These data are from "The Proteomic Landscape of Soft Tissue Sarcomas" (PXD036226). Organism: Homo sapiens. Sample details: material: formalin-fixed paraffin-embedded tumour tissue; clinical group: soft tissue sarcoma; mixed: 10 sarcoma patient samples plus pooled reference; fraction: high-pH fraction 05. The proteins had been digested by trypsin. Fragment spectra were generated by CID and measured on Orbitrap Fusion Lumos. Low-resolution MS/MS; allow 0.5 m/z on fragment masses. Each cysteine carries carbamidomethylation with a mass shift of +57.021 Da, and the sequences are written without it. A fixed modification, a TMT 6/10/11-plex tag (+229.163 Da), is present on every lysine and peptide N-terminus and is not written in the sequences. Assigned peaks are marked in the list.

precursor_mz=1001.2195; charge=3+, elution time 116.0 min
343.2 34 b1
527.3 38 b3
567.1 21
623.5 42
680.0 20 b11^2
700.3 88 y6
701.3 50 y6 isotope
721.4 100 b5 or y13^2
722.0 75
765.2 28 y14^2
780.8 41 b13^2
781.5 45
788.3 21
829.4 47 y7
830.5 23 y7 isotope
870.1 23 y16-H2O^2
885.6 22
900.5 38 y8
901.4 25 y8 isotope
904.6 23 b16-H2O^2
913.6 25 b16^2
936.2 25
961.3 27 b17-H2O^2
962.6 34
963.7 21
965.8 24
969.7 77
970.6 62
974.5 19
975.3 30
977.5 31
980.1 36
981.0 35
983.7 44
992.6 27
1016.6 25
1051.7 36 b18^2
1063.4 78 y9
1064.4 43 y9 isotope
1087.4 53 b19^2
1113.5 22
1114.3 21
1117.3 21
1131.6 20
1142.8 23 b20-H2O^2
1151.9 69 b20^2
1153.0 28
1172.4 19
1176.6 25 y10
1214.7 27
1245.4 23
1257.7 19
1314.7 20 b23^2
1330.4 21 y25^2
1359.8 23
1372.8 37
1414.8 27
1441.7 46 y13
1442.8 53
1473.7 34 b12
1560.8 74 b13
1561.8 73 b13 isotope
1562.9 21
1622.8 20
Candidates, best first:
1) LPSPPGPQELLDSPPALYAEPLDSLR: strong, 90%
Mods: only the fixed ones | Cleavages seen: 11 of 25 | Order not fixed by the main ion series: P2-S3, P4-L11, P14-A16, P21-D23, S24-R26